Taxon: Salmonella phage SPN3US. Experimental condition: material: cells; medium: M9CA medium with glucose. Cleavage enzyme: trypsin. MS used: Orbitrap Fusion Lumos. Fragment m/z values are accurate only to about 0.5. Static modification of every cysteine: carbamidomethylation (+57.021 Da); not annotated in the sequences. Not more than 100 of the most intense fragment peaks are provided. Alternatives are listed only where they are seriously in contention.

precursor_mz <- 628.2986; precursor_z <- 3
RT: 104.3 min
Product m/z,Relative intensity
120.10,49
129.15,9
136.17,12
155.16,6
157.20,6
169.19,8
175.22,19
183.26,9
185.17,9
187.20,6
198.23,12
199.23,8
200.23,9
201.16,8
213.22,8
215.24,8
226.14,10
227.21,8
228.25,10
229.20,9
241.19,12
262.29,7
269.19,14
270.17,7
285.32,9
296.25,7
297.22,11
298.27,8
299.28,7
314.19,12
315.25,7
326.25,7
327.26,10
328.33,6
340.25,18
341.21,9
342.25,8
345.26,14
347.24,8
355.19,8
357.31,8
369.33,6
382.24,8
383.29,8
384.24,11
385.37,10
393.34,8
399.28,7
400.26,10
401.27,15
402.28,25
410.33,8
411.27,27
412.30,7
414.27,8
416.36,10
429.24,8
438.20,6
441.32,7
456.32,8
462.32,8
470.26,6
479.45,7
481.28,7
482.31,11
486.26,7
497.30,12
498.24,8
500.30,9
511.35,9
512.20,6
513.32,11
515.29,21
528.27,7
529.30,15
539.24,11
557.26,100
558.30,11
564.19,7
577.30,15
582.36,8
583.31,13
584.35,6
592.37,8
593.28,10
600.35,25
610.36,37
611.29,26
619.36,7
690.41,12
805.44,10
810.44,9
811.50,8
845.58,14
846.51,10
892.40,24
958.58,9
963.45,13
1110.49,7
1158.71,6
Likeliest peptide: (+26)-ELAAFSQFASDLDDATR
Match confidence: strong, 85%
Runners-up: other - very weak, 15%
Mods: an acetaldehyde adduct on the N-terminus | Theoretical neutral mass: 1881.8745 Da | Precursor error: -0.3 ppm | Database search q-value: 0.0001 | Measured neutral mass: 1881.874 Da
Assignments:
* 175.22 = y1
* 347.24 = y3
* 462.32 = y4
* 577.30 = y5
* 690.41 = y6
* 805.44 = y7
* 892.40 = y8
* 963.45 = y9
* 482.31 = y9++
* 1110.49 = y10
* 269.19 = b2
* 340.25 = b3
* 411.27 = b4
* 157.20 = y1-H2O
* 393.34 = b4-H2O
* 241.19 = a2
* 383.29 = a4
* 120.10 = imm(F)
* 412.30 = b4 13C